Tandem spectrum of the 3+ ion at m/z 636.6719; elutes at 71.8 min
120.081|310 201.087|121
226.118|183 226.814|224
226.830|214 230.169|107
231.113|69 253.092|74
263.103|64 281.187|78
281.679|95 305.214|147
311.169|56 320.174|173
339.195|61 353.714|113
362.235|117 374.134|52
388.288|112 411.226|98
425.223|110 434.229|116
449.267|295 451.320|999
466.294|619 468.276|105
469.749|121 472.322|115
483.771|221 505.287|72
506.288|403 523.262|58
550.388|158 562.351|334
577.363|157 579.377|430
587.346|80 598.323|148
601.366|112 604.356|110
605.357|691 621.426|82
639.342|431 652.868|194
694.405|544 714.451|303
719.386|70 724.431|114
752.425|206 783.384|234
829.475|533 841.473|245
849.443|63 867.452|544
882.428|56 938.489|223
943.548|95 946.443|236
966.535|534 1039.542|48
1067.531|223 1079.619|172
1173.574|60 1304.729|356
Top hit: [TMTpro]-GSW[Trp->Kynurenin]LDAEFDQK[TMTpro], probability 90%
Modifications: a TMTpro tag on the N-terminus, oxidation to kynurenine on W3 and a TMTpro tag on K11
Intensity explained: 40%
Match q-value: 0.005
Species: Bdellovibrio bacteriovorus
Measured neutral mass: 1906.994 Da
Fragment matches:
F immonium 120.081
y2-NH3^2+ 281.679
tag ion 305.214
y3-NH3^2+ 339.195
b1 362.235
b2 449.267
y1 451.320
y2-NH3 562.351
y2 579.377
b3 639.342
y3 694.405
a4 724.431
b4 752.425
y4 841.473
b5-H2O 849.443
b5 867.452
b6 938.489
a7 1039.542
b7 1067.531

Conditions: Protease used: trypsin. Tandem mass spectra were obtained on Orbitrap Fusion Lumos.